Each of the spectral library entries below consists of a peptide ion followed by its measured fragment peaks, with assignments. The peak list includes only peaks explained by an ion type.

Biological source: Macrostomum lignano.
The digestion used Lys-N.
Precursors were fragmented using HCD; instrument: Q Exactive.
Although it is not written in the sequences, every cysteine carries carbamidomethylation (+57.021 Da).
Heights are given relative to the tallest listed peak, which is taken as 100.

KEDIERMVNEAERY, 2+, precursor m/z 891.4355
136.076	15	Y immonium
240.135	31	b2-H2O
321.156	11	y2-NH3
338.183	27	y2
538.263	32	y4
584.283	29	y9++
705.347	100	y11++
762.860	47	y12++
792.379	11	b13-NH3++
800.891	31	b13++
882.421	14	prec-H2O++
882.917	86	prec-NH3++
1011.456	14	y8
1244.595	15	b10
1444.672	13	b12
Estimated confidence: 90%

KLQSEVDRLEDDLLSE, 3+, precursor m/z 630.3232
101.072	4	Q immonium
102.056	13	E immonium
130.050	22	y1-H2O
148.061	77	y1
173.129	3	internal-LS-CO
201.124	8	internal-LS
217.082	26	y2-H2O
235.093	100	y2
242.150	3	internal-LQ
242.186	5	b2
330.166	4	y3-H2O
370.245	4	b3
599.825	4	b10++
657.339	7	b11++
705.848	5	b12-H2O++
706.343	7	b12-NH3++
714.853	76	b12++
762.390	4	b13-H2O++
762.888	4	b13-NH3++
771.395	31	b13++
827.938	7	b14++
1428.701	4	b12
Estimated confidence: 99%

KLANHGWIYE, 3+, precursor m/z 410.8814
102.056	19	E immonium
110.072	10	H immonium
130.050	27	y1-H2O
136.076	100	Y immonium
148.061	41	y1
157.134	18	internal-LA-CO
159.092	22	W immonium
185.129	4	internal-LA
244.108	3	internal-GW
282.667	3	b5++
311.124	5	y2
311.177	6	b6++
395.704	4	b7-NH3++
404.217	15	b7++
460.759	3	b8++
621.348	9	b6
807.428	9	b7
Estimated confidence: 99%